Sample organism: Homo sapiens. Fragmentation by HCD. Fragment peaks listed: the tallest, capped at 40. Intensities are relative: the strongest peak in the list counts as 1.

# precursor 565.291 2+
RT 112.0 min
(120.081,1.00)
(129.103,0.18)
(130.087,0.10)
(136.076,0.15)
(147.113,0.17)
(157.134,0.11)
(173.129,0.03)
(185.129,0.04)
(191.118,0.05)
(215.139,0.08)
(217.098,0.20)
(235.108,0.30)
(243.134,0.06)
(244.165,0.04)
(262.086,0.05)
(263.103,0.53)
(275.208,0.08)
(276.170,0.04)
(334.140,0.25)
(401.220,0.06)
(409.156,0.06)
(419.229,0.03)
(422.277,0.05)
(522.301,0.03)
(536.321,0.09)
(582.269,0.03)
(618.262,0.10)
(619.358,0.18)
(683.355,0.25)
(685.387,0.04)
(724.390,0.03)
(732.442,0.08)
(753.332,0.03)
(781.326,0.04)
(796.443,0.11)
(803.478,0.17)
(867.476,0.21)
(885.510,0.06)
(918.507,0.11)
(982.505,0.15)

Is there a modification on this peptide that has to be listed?
Yes, the peptide bears oxidation on M5.

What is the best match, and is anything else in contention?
{"FDAIM[+15.9949]NFKK": "99%"}

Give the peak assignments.
| m/z | ion |
|---|---|
| 120.08 | Imm-F |
| 263.10 | b2 |
| 235.11 | a2 |
| 683.36 | y5 |
| 334.14 | b3 |
| 867.48 | y7 |
| 129.10 | y1-H2O |
| 619.36 | y5-CH4SO |
| 147.11 | y1 |
| 803.48 | y7-CH4SO |
| 982.51 | y8 |
| 918.51 | y8-CH4SO |
| 796.44 | y6 |
| 157.13 | int. AI-CO |
| 130.09 | y1-NH3 |
| 536.32 | y4 |
| 275.21 | y2 |
| 732.44 | y6-CH4SO |
| 409.16 | int. M[+15.9949]NF |
| 422.28 | y3 |
| 262.09 | int. M[+15.9949]N |
| 276.17 | int. FK |
| 185.13 | int. AI |

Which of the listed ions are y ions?
y1, y2, y3, y4, y5, y6, y7 and y8.